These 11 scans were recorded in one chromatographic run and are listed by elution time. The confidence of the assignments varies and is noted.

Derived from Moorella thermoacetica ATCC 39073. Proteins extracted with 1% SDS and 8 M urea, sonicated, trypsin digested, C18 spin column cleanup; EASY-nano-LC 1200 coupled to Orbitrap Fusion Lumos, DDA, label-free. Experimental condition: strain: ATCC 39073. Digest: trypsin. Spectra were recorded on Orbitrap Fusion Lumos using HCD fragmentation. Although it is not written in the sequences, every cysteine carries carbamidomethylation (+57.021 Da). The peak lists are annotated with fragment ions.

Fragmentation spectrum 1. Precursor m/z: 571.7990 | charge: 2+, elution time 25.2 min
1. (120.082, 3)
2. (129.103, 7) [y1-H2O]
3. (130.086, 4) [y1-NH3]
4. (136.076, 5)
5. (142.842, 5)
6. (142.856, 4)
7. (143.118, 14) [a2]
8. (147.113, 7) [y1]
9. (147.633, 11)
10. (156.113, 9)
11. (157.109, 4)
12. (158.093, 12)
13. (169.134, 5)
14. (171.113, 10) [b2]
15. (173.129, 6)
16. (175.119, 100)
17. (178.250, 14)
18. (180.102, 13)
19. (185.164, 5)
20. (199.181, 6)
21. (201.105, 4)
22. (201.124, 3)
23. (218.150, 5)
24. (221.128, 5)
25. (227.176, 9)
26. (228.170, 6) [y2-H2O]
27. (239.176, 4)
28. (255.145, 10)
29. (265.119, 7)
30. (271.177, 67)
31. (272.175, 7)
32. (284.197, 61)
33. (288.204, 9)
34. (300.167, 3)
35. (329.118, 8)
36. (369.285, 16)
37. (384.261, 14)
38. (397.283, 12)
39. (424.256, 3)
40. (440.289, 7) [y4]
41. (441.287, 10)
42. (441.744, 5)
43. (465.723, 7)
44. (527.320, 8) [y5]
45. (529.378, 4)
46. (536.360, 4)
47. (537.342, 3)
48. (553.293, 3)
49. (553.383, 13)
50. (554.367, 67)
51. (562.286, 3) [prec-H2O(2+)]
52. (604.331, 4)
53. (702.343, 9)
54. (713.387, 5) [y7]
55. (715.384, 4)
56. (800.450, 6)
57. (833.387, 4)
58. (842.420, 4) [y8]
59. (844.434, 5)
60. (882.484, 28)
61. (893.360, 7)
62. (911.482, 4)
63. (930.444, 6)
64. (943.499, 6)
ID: GLEEADSPPVK via the M+1 peak
Certainty: medium

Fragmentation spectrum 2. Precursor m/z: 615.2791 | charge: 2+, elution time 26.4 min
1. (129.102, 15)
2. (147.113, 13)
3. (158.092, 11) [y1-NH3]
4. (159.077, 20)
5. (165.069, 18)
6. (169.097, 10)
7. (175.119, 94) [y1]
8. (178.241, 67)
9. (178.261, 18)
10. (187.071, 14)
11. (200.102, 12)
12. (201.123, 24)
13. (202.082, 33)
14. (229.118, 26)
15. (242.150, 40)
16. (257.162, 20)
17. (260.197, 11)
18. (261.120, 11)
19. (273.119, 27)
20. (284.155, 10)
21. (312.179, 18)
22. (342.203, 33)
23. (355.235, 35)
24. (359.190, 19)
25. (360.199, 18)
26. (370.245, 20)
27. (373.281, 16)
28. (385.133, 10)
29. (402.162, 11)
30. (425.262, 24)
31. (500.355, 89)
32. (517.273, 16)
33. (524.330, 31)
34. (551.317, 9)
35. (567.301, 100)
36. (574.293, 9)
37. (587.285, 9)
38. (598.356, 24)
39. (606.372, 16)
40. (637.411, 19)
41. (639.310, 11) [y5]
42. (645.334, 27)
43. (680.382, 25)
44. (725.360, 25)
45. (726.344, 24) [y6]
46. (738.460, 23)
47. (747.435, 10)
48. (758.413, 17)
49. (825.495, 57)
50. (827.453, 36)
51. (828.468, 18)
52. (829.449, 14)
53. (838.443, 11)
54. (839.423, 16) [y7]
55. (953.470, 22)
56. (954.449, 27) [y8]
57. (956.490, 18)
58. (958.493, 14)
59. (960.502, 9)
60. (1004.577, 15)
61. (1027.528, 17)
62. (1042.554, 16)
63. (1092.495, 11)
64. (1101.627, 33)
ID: M[Oxidation]QDLSYQ[Deamidated]ATR
Certainty: medium
Close rivals: M[Oxidation]Q[Deamidated]DLSYQATR - very low

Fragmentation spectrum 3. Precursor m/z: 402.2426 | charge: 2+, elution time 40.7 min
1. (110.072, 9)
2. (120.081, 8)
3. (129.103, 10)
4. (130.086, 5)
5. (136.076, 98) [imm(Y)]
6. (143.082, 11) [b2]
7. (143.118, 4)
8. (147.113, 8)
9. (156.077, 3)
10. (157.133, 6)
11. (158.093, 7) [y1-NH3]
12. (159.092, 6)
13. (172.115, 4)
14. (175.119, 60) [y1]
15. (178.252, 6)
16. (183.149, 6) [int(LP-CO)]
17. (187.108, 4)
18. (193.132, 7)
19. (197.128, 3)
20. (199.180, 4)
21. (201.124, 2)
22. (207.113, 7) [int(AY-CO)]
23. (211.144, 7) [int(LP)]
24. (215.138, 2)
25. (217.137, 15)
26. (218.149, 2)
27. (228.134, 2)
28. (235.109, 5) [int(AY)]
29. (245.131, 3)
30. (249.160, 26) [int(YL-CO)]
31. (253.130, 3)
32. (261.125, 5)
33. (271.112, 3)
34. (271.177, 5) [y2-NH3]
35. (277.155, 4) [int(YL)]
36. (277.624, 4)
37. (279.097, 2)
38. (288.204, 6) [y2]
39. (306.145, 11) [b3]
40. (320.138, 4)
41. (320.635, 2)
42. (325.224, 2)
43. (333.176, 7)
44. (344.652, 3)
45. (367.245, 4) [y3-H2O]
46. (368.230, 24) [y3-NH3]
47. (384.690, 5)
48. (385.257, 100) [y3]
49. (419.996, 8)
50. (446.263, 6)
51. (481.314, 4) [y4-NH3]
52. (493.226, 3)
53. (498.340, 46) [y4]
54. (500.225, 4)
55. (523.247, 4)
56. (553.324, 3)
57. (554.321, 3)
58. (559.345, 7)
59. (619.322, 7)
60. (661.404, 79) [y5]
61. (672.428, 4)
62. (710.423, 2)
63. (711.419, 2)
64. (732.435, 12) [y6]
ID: AAYLPLR
Certainty: high

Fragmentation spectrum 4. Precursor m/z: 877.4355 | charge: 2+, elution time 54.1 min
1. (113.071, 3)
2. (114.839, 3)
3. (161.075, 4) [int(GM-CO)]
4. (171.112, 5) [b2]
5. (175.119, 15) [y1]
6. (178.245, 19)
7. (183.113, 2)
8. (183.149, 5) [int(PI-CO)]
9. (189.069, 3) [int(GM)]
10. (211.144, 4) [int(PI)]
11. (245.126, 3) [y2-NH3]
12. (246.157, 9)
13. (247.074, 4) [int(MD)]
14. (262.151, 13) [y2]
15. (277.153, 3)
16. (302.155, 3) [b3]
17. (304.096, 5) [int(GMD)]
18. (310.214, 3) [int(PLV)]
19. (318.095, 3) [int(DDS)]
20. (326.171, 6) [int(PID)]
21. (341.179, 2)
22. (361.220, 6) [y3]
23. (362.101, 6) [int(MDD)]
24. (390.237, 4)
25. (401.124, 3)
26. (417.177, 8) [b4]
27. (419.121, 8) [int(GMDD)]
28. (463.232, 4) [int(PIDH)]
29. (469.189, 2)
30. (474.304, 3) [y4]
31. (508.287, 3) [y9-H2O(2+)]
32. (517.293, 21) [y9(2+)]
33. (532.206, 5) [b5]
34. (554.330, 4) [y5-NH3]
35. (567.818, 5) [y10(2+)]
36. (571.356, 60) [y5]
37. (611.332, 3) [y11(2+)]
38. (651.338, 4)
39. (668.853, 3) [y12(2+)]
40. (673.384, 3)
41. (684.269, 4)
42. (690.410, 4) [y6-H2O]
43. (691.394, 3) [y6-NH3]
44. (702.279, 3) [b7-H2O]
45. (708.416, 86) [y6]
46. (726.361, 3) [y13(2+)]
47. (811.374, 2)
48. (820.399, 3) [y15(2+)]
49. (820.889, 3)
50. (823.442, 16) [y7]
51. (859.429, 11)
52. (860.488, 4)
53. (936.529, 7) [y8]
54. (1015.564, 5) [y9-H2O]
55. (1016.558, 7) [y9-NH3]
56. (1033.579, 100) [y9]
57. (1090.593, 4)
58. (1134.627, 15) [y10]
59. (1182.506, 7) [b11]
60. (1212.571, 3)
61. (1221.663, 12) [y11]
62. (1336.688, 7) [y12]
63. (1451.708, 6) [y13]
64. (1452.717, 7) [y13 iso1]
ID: LGMDDSTPIDHPLVSR via the M+1 peak
Certainty: high

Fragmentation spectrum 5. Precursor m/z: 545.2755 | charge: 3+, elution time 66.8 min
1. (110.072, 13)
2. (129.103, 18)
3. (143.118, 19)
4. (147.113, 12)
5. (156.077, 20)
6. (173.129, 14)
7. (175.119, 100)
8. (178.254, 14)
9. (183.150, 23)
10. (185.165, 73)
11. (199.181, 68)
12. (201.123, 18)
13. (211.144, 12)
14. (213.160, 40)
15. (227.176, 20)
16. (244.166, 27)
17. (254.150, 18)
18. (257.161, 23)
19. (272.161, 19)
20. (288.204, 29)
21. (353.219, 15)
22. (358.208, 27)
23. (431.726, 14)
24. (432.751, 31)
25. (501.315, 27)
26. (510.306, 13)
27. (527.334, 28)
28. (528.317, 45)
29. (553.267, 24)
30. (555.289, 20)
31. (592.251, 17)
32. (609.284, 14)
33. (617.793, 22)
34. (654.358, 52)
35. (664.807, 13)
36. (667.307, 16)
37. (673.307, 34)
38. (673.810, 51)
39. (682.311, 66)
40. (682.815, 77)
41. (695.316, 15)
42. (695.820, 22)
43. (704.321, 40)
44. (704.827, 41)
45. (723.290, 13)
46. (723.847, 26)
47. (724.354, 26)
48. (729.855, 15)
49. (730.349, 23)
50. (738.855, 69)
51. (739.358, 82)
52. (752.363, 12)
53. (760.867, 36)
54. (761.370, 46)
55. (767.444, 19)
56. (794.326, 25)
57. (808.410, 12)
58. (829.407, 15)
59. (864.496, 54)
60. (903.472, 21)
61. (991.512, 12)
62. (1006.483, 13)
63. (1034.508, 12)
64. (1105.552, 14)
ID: not identified

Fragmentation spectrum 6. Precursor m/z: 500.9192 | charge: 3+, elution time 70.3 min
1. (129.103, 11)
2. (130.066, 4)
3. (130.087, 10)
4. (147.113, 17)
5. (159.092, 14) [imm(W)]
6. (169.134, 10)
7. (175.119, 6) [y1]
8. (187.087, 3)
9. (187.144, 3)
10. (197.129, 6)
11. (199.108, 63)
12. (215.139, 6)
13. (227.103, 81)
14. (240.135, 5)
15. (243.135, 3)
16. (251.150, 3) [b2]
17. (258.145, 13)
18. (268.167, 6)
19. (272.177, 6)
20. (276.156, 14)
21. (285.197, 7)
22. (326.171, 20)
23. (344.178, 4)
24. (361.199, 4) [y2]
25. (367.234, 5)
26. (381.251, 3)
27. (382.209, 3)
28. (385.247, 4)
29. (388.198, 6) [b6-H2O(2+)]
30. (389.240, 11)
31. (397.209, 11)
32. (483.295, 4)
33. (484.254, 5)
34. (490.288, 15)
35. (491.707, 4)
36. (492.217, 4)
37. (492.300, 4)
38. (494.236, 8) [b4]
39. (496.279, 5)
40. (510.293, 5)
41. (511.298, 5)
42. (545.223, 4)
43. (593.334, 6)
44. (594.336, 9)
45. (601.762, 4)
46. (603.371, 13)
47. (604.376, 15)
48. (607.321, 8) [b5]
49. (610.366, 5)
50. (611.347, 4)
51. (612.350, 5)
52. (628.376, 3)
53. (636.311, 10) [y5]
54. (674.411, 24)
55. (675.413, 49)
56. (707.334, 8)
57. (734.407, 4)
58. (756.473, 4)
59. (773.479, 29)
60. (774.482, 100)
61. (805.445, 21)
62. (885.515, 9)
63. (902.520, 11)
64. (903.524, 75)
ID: HIQDIWASTSWR via the M+1 peak
Certainty: medium

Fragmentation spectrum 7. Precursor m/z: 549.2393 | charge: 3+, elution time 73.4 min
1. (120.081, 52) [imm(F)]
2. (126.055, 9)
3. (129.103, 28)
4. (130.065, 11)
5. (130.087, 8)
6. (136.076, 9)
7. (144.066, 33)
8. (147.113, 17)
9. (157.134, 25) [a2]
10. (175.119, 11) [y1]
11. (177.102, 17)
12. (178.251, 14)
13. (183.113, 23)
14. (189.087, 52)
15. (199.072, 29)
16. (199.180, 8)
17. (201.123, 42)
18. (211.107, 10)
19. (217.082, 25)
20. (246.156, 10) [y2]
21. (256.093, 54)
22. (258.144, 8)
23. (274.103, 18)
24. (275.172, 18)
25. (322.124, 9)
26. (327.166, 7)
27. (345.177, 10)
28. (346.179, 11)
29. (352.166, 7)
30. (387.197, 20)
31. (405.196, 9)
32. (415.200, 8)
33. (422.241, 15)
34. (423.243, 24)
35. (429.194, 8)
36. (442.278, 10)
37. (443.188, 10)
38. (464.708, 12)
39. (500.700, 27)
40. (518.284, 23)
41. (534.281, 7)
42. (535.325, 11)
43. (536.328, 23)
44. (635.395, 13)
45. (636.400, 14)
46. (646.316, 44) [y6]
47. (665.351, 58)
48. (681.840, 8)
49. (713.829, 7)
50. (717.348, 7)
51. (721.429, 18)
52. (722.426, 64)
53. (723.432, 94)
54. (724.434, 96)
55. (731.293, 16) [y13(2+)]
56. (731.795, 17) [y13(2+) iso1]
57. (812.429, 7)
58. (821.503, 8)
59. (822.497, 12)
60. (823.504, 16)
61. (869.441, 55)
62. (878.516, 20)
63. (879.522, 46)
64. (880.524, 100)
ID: AITFGDLEDPSSEAR plus a calcium ion in place of two protons (+37.947 Da), site not determined
Certainty: low

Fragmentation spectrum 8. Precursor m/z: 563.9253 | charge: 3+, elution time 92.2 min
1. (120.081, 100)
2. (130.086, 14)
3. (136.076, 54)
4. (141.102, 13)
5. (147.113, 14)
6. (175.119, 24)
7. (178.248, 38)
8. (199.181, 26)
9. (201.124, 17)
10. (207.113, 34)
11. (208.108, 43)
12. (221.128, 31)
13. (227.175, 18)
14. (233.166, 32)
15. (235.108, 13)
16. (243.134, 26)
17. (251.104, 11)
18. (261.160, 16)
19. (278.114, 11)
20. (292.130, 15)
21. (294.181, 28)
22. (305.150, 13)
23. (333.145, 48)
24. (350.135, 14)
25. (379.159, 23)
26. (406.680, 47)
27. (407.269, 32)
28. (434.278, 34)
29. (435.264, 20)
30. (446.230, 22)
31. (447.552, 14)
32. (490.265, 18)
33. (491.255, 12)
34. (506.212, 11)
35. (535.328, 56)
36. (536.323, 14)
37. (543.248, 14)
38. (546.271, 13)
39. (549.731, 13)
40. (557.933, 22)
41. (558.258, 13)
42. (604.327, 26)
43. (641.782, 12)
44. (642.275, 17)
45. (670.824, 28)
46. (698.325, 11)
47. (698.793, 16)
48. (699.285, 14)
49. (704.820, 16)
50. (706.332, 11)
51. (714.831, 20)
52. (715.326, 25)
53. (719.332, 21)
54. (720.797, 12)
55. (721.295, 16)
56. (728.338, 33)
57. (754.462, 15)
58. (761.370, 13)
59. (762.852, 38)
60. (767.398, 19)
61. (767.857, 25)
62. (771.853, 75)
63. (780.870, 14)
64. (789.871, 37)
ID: none found

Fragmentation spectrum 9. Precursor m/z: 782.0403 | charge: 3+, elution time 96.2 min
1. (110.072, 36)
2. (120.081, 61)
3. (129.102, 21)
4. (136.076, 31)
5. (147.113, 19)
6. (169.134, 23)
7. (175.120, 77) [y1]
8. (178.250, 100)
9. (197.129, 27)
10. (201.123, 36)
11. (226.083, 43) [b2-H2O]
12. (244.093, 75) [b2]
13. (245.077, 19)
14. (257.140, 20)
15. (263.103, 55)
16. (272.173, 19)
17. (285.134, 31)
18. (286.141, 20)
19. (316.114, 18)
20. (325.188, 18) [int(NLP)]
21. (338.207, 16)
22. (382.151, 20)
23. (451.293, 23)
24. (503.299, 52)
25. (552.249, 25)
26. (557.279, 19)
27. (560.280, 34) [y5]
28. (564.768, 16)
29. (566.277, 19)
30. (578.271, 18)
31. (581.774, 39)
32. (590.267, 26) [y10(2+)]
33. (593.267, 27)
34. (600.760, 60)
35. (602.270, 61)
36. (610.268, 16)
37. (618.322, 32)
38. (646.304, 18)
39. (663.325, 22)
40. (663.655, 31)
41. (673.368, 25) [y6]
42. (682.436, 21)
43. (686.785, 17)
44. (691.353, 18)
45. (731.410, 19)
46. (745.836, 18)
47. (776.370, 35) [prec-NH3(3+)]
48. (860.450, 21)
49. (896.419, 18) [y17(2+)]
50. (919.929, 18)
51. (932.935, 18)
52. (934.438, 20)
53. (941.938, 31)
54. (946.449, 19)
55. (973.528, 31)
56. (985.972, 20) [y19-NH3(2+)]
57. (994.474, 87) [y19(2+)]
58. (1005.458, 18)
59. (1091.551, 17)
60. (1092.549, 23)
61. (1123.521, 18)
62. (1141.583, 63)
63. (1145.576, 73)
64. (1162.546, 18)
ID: ENLPVQAVAAGDPEEILGVNDR with a calcium ion in place of two protons (+37.947 Da) (unlocalised)
Certainty: low

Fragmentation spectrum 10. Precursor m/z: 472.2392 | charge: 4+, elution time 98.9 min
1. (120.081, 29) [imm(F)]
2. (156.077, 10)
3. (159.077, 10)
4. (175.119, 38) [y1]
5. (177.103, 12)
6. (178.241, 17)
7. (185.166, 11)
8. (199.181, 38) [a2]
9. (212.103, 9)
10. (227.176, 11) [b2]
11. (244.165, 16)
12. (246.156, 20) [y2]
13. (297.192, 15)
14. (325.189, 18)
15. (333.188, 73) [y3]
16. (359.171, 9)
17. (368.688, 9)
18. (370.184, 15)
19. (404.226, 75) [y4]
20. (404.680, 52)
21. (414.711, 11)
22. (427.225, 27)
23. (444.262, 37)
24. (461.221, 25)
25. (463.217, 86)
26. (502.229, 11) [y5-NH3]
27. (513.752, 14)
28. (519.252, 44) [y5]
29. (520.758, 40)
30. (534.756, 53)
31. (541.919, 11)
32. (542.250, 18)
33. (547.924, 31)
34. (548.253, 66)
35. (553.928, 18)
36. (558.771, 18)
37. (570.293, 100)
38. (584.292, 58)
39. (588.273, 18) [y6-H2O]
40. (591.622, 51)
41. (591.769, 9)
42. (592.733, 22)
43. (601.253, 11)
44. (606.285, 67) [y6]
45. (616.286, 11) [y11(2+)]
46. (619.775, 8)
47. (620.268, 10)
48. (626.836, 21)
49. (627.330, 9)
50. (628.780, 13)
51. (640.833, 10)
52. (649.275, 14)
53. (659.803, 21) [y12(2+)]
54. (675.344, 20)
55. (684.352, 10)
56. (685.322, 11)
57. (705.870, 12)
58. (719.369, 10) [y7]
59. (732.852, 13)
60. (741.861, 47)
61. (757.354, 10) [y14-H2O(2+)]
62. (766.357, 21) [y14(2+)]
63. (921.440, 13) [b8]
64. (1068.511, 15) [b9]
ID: IIQNVSDLFVISDASAR and a calcium ion in place of two protons (+37.947 Da), position not fixed by the fragments
Certainty: fairly high

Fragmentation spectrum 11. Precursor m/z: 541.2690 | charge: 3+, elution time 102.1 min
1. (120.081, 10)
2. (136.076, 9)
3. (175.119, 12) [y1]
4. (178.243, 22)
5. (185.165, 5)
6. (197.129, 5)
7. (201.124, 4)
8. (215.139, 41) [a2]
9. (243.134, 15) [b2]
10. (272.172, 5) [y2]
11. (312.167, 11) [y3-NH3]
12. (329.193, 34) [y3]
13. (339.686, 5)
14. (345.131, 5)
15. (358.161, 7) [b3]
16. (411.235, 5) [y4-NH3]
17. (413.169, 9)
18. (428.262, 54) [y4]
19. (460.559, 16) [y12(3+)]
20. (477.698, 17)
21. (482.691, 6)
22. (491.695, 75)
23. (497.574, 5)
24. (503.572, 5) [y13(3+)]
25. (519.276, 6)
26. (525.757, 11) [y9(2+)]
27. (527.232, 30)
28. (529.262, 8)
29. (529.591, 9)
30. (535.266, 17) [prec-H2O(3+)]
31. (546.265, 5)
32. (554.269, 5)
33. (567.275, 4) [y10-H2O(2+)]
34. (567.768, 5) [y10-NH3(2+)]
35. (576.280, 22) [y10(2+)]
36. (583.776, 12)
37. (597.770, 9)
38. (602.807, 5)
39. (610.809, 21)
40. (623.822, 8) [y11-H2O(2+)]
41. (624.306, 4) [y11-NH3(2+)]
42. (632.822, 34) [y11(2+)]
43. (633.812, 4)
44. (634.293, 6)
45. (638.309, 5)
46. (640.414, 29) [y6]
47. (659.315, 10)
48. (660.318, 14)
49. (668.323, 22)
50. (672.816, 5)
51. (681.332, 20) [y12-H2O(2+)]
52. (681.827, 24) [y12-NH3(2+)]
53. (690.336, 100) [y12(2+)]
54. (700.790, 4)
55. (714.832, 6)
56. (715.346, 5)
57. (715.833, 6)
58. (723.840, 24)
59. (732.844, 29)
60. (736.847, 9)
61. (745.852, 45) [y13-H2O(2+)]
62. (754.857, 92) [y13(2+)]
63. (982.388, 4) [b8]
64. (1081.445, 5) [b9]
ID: LEDLTGWEVIVGPR, carrying a calcium ion in place of two protons (+37.947 Da) at an undetermined site
Certainty: fairly high